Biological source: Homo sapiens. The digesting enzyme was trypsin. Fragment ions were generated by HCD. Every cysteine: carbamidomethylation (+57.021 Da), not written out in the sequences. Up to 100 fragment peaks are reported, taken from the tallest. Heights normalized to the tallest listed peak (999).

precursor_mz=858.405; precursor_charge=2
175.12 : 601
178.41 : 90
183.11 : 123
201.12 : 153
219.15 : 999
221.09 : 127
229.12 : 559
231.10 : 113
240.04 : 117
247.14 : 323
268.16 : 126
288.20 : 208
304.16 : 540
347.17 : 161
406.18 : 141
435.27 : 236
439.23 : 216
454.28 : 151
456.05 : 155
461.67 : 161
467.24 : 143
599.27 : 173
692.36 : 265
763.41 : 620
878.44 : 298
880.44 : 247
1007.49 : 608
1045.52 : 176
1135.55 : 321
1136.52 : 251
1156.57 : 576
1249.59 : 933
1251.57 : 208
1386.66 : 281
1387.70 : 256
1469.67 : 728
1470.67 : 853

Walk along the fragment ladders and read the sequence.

Converting the precursor at m/z 858.405 (2+) to neutral mass gives 1714.795 Da.

The y-ion series, read from the C-terminus, with a start of 19.018 (water plus a proton):
y1 175.12: +156.10 = R
y2 288.20: +113.08 = L/I
y3 435.27: +147.07 = F
y5 692.36: +257.09 = tentatively C(+57.02) + P, or E + Q, order unknown
y6 763.41: +71.05 = A
y7 878.44: +115.03 = D
y8 1007.49: +129.05 = maybe E
y9 1135.55: +128.06 = Q
y10 1249.59: +114.04 = N
y12 1469.67: +220.08 = tentatively G + Y, order unknown
Difference between MH+ and the last y ion: 246.13 = tentatively F + V, order unknown

Take a proton (1.007) as the start and read the b series from the N-terminus:
b2 247.14: +246.13 = tentatively F + V, order unknown
b3 304.16: +57.02 = G

Between the cleavages of b 304.16 and y 1249.59, by the precursor mass: 163.06 = Y

Reading, N- to C-terminus: {246.13}GYNQ{129.05}DA{257.09}FLR (unresolved stretches are given as masses). L = Leu or Ile.

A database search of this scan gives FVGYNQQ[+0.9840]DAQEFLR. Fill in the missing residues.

The gap of 246.13 is FV, calculated 246.137.
The gap of 129.05 is Q[+0.9840], calculated 129.043.
The gap of 257.09 is QE, calculated 257.101.
Total: 1714.795 Da calculated, 1714.795 Da from the precursor.

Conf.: 0.98
Fragment matches: 219.15 -> a2, 1249.59 -> y10, 1470.67 -> y12 iso1, 1469.67 -> y12, 763.41 -> y6, 1007.49 -> y8, 175.12 -> y1, 304.16 -> b3, 247.14 -> b2, 1135.55 -> y9, 878.44 -> y7, 692.36 -> y5, 435.27 -> y3, 288.20 -> y2, 221.09 -> int GY